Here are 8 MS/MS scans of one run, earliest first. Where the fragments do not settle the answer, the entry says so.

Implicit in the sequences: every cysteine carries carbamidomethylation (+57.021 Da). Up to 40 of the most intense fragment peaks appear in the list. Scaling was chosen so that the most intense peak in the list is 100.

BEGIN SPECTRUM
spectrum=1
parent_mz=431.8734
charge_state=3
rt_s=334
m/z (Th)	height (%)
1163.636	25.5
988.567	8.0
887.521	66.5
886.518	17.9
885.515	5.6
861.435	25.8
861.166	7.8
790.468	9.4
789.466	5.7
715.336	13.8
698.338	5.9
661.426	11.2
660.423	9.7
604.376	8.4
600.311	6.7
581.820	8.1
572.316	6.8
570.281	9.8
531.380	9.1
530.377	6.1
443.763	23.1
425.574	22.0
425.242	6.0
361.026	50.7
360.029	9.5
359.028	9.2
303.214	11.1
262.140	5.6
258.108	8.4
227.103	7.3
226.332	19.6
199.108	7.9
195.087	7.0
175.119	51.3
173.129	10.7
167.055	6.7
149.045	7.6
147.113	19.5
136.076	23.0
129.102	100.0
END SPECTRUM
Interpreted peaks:
129.102 y1-18
136.076 imm. Y
147.113 y1
Likeliest peptide: TSAHYEENKSK, probability 35%

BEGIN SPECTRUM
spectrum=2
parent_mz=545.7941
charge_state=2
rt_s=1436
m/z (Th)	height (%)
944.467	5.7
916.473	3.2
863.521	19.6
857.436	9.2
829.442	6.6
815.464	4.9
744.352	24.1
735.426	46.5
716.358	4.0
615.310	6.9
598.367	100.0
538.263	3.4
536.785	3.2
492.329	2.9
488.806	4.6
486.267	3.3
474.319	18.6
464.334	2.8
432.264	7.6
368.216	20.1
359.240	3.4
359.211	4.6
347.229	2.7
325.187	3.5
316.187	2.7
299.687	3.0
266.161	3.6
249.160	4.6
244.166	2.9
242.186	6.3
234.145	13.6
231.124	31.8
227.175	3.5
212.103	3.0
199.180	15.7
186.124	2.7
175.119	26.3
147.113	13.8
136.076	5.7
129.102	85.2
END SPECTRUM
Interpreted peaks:
129.102 y1-18
744.352 b6
147.113 y1
234.145 y2
857.436 b7
615.310 b5
829.442 a7
944.467 b8
716.358 a6
486.267 b4
536.785 p-18^2
916.473 a8
347.229 y3
Likeliest peptide: RTVEEELSK, probability 75%
Apparently also in the isolation window: LLKHPNIVR (2+), giving y1 175.119, b2 227.175, b4 492.329, y5 598.367, y6 735.426, y7 863.521

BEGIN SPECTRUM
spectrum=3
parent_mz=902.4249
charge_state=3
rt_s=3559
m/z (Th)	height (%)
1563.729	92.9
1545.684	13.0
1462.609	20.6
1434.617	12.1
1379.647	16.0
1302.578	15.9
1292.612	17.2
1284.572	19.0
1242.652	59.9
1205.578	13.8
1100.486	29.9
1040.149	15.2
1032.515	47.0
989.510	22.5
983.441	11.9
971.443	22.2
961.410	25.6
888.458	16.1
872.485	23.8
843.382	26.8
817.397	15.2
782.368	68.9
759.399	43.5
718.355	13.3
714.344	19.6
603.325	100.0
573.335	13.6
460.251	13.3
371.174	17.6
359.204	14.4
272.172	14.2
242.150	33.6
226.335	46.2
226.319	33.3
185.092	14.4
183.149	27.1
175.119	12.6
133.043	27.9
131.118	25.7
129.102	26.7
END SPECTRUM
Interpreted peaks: no assignments
Likeliest peptide: unidentified

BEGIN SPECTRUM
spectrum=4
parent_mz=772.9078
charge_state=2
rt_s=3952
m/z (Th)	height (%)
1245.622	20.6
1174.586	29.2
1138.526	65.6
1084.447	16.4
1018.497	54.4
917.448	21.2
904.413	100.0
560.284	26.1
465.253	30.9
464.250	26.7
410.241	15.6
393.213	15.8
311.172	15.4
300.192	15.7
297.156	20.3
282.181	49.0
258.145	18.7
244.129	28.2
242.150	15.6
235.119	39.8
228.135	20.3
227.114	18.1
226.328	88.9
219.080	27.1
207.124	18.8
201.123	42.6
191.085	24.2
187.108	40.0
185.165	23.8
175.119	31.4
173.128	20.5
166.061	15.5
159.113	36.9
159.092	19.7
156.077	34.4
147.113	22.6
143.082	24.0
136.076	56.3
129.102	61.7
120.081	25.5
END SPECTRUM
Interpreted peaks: no assignments
Likeliest peptide: unknown

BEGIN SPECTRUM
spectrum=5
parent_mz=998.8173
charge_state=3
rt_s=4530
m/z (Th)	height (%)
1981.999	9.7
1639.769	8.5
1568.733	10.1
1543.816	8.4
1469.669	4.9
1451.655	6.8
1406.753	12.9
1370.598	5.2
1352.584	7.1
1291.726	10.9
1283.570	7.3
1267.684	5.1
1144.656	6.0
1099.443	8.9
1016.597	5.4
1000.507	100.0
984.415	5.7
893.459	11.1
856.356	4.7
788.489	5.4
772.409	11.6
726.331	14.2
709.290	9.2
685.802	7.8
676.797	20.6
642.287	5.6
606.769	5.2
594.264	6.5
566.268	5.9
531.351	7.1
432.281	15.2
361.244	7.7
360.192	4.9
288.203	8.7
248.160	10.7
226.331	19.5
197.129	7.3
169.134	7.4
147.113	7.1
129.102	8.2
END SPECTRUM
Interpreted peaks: no assignments
Likeliest peptide: no peptide assigned

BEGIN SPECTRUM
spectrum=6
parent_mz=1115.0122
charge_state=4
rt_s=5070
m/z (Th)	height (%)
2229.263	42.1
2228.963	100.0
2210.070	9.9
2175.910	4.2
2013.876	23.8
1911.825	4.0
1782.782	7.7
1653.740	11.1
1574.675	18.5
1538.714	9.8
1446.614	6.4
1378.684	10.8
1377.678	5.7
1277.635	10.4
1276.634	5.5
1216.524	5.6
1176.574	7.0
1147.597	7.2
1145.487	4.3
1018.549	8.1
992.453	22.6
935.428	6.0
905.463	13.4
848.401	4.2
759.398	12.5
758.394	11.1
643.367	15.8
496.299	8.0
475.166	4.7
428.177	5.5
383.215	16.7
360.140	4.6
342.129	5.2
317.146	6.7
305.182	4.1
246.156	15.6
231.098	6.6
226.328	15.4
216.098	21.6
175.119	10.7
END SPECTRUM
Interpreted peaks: no assignments
Likeliest peptide: no peptide assigned

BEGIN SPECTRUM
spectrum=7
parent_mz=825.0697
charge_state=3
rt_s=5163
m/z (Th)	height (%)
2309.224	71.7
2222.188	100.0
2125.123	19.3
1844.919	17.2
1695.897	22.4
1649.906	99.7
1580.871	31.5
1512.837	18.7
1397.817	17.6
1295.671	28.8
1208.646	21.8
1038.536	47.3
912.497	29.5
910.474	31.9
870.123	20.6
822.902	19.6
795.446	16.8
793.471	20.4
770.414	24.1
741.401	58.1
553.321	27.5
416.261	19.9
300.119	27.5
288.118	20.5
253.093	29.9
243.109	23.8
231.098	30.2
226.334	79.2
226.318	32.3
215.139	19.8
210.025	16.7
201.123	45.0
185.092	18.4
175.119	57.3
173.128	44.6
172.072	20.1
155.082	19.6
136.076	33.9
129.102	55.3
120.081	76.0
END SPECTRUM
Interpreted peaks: no assignments
Likeliest peptide: no confident match
A peptide near this m/z would explain some peaks: VTNGAFTGEISPGMIKDLGATWVVLGHSERR (4+), giving y1 175.119, b2 201.123, y14 1580.871, y15 1695.897, y19 2125.123, y20 2222.188, y21 2309.224

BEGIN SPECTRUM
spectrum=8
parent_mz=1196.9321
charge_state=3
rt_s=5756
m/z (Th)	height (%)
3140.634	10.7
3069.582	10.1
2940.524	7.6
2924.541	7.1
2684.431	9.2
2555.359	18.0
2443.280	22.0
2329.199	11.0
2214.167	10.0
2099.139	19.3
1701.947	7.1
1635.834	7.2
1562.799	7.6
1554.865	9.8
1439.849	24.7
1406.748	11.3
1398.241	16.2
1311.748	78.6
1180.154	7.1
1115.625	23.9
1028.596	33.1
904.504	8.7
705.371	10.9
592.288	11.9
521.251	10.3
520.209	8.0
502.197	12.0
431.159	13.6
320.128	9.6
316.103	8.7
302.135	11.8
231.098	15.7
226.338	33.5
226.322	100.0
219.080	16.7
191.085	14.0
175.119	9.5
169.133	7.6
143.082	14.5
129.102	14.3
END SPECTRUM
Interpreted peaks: no assignments
Likeliest peptide: none found

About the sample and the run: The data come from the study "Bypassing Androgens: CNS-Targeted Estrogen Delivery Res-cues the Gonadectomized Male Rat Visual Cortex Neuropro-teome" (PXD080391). The sample analysed here came from Rattus norvegicus. Digestion: trypsin. The peptides were measured on Orbitrap Exploris 480.